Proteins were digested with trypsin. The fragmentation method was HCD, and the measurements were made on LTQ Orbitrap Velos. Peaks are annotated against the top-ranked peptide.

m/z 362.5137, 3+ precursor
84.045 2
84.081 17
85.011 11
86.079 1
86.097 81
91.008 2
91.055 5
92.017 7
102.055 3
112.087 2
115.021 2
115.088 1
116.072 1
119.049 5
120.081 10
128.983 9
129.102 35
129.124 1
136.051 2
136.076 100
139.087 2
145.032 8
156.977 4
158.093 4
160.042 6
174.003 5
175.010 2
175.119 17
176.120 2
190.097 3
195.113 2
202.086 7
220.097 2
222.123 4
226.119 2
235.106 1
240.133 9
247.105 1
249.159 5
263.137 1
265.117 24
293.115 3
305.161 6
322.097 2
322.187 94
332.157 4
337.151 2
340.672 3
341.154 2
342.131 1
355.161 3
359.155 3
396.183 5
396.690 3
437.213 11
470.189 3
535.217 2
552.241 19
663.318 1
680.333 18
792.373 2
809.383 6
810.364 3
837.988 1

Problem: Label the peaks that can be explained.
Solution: 175.119 = y1, 322.187 = y2, 437.213 = y3, 552.241 = y4, 680.333 = y5, 340.672 = y5^2+, 809.383 = y6, 158.093 = y1-NH3, 305.161 = y2-NH3, 535.217 = y4-NH3, 332.157 = y5-NH3^2+, 396.183 = y6-H2O^2+, 249.159 = a2, 265.117 = internal YE-CO, 293.115 = internal YE, 359.155 = internal KDD, 84.045 = immonium E-H2O, 84.081 = immonium K-NH3, 86.097 = immonium L/I, 102.055 = immonium E, 112.087 = immonium R-NH3, 120.081 = immonium F, 136.076 = immonium Y, 176.120 = y1 isotope

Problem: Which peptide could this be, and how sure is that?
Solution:
1. IYEKDDFR	99%

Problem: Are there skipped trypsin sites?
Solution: Yes, 1: after K4.